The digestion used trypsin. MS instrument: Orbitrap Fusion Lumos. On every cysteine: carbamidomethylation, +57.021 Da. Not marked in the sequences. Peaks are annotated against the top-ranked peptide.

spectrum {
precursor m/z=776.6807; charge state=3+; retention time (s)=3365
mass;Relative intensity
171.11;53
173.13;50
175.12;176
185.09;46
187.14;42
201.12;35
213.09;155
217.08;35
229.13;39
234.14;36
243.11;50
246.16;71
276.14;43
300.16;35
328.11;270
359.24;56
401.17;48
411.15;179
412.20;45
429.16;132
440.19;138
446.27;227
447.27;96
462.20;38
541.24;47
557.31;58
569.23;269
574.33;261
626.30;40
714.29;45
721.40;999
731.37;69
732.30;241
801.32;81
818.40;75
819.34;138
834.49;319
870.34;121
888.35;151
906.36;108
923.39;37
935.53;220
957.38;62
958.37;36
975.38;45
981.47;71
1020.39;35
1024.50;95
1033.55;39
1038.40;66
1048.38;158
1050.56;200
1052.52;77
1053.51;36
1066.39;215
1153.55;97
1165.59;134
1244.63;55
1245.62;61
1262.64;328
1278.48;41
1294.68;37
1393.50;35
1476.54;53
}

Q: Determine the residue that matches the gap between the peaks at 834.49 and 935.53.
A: The difference is 101.04, which corresponds to threonine (T), residue mass 101.05.

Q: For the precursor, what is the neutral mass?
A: A neutral mass of 2327.020 Da follows from (m/z − 1.00728) × 3.

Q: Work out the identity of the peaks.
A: 175.12 y1 +R; 246.16 y2 +A; 359.24 y3 +L; 446.27 y4 +S; 574.33 y5 +Q; 721.40 y6 +F; 834.49 y7 +I; 935.53 y8 +T; 1050.56 y9 +D; 1165.59 y10 +D; 1262.64 y11 +P; 440.19 b5; 569.23 b6 +E; 732.30 b7 +Y; 819.34 b8 +S; 906.36 b9 +S; 1066.39 b10 +C; 1278.48 b12 +PD; 1393.50 b13 +D; 229.13 y2-NH3; 557.31 y5-NH3; 1244.63 y11-H2O; 1245.62 y11-NH3; 714.29 b7-H2O; 801.32 b8-H2O; 401.17 b8-H2O(2+); 888.35 b9-H2O; 1048.38 b10-H2O; 1476.54 b14-H2O; 412.20 a5; 541.24 a6; 1038.40 a10; 173.13 internal-SL-CO; 185.09 internal-PD-CO; 201.12 internal-SL; 213.09 internal-PD; 217.08 internal-DT; 276.14 internal-FQ; 328.11 internal-PDD; 429.16 internal-PDDT

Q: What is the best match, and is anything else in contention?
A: {"SGSAHEYSSCPDDTIFQSLAR": 0.99}
Probably mixed in: GLEVTAYSPLGSSDR [z=2] - 171.11 b2; 300.16 b3; 731.37 y7; 818.40 y8; 1153.55 y11